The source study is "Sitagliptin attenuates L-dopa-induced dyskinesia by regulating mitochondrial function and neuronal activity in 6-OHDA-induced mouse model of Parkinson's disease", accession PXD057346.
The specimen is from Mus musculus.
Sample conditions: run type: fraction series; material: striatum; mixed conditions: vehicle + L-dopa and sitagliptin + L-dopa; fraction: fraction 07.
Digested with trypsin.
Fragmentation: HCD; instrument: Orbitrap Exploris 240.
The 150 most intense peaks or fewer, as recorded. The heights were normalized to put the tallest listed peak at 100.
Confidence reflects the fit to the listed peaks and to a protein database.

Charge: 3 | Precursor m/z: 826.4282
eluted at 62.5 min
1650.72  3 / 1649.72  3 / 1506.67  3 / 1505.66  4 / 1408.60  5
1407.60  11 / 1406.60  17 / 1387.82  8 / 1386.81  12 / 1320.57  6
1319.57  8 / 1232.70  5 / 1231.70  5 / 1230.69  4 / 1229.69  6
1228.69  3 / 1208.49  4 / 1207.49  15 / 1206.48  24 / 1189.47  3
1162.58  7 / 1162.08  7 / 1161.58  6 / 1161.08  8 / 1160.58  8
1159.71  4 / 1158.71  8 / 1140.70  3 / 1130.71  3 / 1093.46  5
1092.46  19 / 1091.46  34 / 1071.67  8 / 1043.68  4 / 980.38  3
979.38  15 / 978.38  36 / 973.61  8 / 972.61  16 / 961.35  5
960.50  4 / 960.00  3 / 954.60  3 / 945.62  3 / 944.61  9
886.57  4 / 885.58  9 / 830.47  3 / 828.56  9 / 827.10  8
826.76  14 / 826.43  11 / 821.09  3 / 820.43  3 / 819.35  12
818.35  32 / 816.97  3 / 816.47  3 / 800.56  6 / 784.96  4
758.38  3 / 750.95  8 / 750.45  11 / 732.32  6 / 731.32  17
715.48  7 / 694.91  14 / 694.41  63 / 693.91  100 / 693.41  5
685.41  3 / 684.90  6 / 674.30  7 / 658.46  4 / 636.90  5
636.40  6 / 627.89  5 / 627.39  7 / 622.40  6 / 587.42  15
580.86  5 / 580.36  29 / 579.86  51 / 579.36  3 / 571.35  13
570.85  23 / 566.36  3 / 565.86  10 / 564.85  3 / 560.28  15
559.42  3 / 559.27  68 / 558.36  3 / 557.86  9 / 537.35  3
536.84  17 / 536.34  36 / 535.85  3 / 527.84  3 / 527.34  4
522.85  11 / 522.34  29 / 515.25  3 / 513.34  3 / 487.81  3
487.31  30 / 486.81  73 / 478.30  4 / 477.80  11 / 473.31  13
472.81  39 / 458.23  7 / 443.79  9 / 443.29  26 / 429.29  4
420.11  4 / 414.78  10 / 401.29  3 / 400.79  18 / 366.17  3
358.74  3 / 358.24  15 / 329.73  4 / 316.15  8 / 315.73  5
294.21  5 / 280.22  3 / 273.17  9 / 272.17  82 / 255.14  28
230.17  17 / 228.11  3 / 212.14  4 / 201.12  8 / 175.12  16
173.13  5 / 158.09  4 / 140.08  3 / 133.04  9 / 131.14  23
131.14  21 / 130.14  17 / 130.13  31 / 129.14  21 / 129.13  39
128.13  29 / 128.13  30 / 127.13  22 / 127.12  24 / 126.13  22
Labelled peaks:
ion	m/z
y1 +R	175.12
y2 +P	272.17
y4 +GE	458.23
y5 +T	559.27
y6 +D	674.30
y7 +G	731.32
y8 +S	818.35
y9 +C[Carbamidomethyl]	978.38
y10 +L	1091.46
y11 +D	1206.48
y12 +L	1319.57
y13 +S	1406.60
y14 +V	1505.66
y16 +GS	1649.72
b1 +[TMT6plex]-K[TMT6plex]	587.42
b1^2	294.21
b2 +A	658.46
b2^2	329.73
b3 +G	715.48
b3^2	358.24
b4 +L	828.56
b4^2	414.78
b5 +G	885.58
b5^2	443.29
b6 +S	972.61
b6^2	486.81
b7 +V	1071.67
b7^2	536.34
b8 +S	1158.71
b8^2	579.86
b9^2 +L	636.40
b10 +D	1386.81
b10^2	693.91
b11^2 +L	750.45
b12^2 +C[Carbamidomethyl]	830.47
b15^2 +SGD	960.00
y1-NH3	158.09
y2-NH3	255.14
y9-NH3	961.35
y11-NH3	1189.47
b6-H2O	954.60
b6-H2O^2	477.80
b7-H2O^2	527.34
b8-H2O	1140.70
b8-H2O^2	570.85
b9-H2O^2	627.39
b10-H2O^2	684.90
a1	559.42
a4	800.56
a6	944.61
a7	1043.68
a8	1130.71
p-H2O^3	820.43
p^3	826.43
internal SL-CO	173.13
internal SL	201.12
internal SLD	316.15
internal C[Carbamidomethyl]SGD	420.11
immonium C(cam)	133.04
intact tag	230.17
reporter	126.13
reporter	127.12
reporter	127.13
reporter	128.13
reporter	128.13
reporter	129.13
reporter	129.14
reporter	130.13
reporter	130.14
reporter	131.14
reporter	131.14
y2 M+1	273.17
b3^2 M+1	358.74
b5^2 M+1	443.79
b6-H2O^2 M+1	478.30
b6^2 M+1	487.31
b6^2 M+2	487.81
b7-H2O^2 M+1	527.84
b7^2 M+1	536.84
b7^2 M+2	537.35
y5 M+1	560.28
b8-H2O^2 M+1	571.35
b8^2 M+1	580.36
b8^2 M+2	580.86
b9-H2O^2 M+1	627.89
b9^2 M+1	636.90
b10-H2O^2 M+1	685.41
b10^2 M+1	694.41
b10^2 M+2	694.91
y7 M+1	732.32
b11^2 M+1	750.95
y8 M+1	819.35
p^3 M+1	826.76
p^3 M+2	827.10
b5 M+1	886.57
a6 M+1	945.62
b15^2 M+1	960.50
b6 M+1	973.61
y9 M+1	979.38
y9 M+2	980.38
y10 M+1	1092.46
y10 M+2	1093.46
b8 M+1	1159.71
y11 M+1	1207.49
y11 M+2	1208.49
y12 M+1	1320.57
b10 M+1	1387.82
y13 M+1	1407.60
y13 M+2	1408.60
y14 M+1	1506.67
y16 M+1	1650.72
Sequences that fit:
1. [TMT6plex]-K[TMT6plex]AGLGSVSLDLC[Carbamidomethyl]SGDTGEPR, probability 99%
PTMs: a TMT 6/10/11-plex tag on the N-terminus, a TMT 6/10/11-plex tag on K1 and carbamidomethylation on C12
Formula: C98[13C]8H179N27[15N]2O36S
Calculated monoisotopic mass: 2476.2997 Da
Precursor error: -14.9 ppm
Bond coverage: 18 of 19
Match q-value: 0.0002
Protein's organism: Mus musculus
Measured neutral mass: 2476.263 Da
Residues the ladder does not order: G17-E18